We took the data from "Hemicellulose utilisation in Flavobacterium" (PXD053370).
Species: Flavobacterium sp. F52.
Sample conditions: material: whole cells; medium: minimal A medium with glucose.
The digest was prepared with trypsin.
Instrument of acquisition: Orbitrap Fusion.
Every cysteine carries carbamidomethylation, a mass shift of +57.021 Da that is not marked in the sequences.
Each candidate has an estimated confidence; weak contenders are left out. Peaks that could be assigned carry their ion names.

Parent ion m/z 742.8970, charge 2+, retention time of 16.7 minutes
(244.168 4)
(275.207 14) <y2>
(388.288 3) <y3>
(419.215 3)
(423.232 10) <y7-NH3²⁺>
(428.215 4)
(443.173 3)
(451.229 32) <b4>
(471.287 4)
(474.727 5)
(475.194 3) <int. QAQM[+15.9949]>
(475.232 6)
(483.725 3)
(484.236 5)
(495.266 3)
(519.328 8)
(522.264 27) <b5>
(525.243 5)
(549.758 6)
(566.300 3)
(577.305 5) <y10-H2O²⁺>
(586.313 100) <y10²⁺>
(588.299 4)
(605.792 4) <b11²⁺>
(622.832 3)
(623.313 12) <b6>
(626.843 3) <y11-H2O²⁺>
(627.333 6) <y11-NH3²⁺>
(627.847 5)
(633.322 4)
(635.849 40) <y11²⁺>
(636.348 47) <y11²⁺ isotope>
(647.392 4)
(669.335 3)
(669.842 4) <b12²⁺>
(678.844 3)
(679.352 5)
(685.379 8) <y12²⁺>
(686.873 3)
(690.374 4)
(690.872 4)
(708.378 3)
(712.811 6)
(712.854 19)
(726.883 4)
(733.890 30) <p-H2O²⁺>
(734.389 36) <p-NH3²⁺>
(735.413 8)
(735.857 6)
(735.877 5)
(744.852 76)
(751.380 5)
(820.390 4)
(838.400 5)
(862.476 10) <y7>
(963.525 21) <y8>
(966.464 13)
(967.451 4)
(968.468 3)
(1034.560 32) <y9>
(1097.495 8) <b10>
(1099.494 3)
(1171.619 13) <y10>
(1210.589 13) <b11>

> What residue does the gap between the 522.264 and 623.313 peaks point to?
Between the peaks lies a gap of 101.049, matching threonine (T), for which the residue mass is 101.048.

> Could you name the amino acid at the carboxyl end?
K, lysine.

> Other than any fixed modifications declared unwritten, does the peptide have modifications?
Yes; oxidation on M10.

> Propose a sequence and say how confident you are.
DVVHATQAQM[+15.9949]LKK 0.99

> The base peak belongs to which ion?
The ion at m/z 586.313 is y10²⁺, corresponding to the last 10 residues (HATQAQMLKK), charge 2+.

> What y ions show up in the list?
y2, y3, y7, y8, y9, y10, y11 and y12.